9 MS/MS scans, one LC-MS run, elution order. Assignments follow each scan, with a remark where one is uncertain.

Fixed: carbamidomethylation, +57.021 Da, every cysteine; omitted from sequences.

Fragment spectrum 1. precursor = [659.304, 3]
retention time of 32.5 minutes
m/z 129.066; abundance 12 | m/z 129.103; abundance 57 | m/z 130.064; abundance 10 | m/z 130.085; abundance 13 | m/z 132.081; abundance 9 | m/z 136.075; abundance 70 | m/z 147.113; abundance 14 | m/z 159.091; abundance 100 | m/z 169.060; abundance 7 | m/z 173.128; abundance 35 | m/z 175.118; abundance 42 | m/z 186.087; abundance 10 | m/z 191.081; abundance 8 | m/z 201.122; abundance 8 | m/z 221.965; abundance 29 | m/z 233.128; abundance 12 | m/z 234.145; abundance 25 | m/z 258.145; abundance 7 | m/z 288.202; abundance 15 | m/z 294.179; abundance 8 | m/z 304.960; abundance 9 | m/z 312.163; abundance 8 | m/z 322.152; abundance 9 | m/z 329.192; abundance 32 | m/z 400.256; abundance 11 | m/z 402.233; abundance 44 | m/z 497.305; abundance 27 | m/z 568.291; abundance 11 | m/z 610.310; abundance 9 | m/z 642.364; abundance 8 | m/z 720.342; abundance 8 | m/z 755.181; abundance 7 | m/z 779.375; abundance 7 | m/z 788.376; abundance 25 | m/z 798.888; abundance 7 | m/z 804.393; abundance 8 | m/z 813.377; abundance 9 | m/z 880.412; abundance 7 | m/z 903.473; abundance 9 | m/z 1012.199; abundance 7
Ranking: unknown

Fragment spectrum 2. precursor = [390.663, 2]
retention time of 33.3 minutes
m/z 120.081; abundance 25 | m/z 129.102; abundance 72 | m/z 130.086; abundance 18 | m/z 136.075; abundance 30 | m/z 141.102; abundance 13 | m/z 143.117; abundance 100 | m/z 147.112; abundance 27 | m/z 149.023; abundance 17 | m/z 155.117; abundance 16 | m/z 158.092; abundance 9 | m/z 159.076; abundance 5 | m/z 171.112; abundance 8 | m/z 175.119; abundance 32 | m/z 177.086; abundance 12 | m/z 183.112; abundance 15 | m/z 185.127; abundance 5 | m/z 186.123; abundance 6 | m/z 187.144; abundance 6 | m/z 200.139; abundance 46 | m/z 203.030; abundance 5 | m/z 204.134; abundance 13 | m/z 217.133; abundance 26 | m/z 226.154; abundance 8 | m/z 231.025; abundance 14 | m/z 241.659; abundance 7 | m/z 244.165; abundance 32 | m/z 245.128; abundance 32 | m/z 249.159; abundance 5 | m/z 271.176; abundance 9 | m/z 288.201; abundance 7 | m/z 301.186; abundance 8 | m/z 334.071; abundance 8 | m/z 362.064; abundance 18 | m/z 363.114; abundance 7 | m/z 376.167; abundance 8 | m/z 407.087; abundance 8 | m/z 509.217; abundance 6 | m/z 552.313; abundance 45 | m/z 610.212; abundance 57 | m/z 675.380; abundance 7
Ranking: no peptide assigned

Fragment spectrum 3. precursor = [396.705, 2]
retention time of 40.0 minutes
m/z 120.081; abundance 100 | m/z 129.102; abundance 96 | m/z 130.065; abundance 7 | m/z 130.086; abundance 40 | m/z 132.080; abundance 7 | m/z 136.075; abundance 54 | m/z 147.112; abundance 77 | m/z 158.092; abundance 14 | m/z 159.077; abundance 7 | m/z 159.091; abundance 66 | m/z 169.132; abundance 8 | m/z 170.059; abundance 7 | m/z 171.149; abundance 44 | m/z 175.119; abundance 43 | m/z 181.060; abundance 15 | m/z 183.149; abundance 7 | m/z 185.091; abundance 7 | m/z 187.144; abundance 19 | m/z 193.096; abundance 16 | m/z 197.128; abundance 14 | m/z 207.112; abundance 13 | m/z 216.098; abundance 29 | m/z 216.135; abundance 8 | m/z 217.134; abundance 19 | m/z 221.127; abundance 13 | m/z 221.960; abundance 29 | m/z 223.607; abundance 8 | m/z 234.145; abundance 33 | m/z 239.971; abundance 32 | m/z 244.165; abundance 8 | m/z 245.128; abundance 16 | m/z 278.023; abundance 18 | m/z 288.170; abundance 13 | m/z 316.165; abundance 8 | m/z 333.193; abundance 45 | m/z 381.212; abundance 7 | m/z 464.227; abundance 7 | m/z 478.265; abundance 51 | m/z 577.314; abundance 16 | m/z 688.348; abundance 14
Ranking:
1. TNLETSK 70%
Assignments:
129.10  y1-H2O
147.11  y1
130.09  y1-NH3
234.15  y2
216.10  b2
577.31  y5
216.14  y2-H2O

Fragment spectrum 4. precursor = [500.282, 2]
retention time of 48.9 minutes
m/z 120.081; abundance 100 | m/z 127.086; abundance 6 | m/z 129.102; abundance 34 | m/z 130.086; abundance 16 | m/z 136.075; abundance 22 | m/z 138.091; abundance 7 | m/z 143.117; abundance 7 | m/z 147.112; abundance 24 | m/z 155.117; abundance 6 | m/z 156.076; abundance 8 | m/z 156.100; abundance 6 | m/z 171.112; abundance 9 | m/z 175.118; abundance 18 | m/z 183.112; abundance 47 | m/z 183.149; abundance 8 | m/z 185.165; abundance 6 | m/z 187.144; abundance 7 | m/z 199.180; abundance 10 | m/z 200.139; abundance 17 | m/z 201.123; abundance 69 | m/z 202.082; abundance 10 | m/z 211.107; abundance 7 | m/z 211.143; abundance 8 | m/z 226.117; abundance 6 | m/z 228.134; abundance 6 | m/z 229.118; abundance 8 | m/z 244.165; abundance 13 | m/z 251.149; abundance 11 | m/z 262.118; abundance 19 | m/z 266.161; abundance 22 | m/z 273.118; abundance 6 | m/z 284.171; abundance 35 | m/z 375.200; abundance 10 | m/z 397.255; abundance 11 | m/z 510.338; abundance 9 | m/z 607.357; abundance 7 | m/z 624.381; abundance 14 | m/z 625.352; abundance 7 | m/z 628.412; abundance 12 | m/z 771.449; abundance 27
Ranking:
1. EVFNLLHK 98%
Elemental formula: C47H74N12O12
Stretches of unproven order: E1-V2
Assignments:
120.08  imm(F)
201.12  a2
284.17  y2
129.10  y1-H2O
771.45  y6
147.11  y1
266.16  y2-H2O
262.12  internal-FN
200.14  internal-NL-CO
130.09  y1-NH3
624.38  y5
397.26  y3
251.15  internal-LH
375.20  internal-FNL
510.34  y4
229.12  b2
607.36  y5-NH3
211.11  b2-H2O
228.13  internal-NL

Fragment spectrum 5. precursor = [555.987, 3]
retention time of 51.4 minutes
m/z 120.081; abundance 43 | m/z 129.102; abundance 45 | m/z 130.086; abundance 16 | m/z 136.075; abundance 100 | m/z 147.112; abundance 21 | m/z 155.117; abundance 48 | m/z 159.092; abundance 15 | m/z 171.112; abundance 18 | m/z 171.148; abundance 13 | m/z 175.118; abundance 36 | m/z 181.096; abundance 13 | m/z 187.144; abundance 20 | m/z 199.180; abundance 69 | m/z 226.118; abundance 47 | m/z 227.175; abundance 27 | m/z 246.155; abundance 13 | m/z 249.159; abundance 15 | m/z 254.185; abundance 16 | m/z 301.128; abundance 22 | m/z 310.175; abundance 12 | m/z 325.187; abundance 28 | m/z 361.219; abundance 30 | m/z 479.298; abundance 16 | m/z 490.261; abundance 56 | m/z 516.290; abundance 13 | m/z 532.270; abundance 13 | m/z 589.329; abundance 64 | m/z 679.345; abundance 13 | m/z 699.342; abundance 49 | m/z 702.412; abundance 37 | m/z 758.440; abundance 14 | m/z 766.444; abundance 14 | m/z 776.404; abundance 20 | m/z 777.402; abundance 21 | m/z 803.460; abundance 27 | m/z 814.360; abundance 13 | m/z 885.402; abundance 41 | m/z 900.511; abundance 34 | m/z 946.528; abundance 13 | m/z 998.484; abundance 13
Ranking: not identified

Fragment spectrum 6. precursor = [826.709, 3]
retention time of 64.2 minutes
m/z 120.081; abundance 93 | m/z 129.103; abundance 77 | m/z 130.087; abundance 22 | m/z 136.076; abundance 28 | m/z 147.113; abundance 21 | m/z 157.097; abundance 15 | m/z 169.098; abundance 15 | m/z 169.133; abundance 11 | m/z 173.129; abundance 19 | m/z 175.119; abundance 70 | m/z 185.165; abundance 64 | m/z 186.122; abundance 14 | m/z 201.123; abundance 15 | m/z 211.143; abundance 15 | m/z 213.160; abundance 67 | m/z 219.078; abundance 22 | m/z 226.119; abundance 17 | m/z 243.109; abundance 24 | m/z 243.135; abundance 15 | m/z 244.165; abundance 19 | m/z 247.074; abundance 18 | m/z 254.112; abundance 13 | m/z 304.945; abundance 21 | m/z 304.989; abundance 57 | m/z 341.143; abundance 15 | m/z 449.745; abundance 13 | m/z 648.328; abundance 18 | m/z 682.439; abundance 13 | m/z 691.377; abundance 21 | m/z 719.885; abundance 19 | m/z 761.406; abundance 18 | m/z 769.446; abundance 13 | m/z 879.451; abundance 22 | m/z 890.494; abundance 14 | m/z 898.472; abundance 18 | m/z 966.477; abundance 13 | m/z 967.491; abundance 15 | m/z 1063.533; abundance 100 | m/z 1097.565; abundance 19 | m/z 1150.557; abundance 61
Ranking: no confident match

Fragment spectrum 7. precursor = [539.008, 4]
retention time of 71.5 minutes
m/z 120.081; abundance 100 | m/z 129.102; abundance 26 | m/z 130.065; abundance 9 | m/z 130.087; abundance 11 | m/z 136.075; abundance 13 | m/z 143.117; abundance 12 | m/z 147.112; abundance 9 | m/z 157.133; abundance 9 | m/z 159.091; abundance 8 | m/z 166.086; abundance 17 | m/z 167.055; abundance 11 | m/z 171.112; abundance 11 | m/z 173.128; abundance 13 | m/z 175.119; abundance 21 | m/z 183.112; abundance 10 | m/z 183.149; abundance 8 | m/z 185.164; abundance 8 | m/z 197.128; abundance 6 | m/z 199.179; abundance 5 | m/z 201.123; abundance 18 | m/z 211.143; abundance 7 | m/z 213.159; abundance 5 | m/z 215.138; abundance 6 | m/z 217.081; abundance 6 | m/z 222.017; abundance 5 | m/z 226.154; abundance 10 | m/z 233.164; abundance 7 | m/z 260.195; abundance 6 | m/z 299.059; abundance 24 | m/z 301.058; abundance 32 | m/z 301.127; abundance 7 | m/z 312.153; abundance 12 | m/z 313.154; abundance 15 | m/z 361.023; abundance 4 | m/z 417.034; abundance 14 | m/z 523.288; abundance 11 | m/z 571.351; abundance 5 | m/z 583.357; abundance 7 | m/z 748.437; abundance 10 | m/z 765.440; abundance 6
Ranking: unknown

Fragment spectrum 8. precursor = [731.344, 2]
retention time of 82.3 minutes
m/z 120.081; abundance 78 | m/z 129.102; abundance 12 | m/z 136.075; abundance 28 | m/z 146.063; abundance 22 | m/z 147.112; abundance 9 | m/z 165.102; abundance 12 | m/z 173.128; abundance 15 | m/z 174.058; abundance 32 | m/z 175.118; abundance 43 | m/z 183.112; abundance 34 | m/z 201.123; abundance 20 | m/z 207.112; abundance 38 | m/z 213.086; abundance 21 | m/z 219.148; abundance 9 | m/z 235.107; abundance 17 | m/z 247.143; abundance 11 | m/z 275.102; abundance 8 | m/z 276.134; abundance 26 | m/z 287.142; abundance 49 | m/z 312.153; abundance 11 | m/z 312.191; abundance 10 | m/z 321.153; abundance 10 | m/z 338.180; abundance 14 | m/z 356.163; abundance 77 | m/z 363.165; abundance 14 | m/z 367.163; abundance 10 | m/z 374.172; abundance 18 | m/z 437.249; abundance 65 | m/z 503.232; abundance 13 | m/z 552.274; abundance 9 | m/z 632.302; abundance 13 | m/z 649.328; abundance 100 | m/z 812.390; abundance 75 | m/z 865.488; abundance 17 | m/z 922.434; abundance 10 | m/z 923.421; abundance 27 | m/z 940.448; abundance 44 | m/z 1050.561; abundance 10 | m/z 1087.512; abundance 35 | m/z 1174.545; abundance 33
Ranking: no reliable match

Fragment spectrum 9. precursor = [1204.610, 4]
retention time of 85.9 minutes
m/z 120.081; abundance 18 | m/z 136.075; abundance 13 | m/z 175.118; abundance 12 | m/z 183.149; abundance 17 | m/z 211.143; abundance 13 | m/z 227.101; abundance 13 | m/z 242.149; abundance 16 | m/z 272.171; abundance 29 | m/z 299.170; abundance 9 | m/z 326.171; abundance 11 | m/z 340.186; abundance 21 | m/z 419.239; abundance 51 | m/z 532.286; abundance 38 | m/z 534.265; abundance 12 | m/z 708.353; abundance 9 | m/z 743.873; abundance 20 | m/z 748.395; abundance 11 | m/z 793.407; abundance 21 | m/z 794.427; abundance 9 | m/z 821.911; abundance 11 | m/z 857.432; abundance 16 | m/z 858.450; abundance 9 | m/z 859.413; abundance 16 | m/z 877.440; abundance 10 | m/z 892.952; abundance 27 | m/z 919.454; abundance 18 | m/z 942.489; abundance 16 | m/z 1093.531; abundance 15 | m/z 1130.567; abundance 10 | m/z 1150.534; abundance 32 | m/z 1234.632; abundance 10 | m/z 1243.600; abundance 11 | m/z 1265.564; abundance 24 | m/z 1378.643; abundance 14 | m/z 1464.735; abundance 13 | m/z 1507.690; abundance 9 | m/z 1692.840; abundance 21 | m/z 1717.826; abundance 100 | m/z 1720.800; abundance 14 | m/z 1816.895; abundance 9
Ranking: no peptide assigned

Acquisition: The sample was taken from Mus musculus. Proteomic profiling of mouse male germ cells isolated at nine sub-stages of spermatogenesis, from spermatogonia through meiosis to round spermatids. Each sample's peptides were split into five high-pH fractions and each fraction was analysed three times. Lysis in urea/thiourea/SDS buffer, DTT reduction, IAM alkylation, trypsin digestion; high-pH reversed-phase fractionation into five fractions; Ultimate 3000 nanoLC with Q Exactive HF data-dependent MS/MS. Digest: trypsin. The instrument was Q Exactive HF, and the fragmentation method was HCD.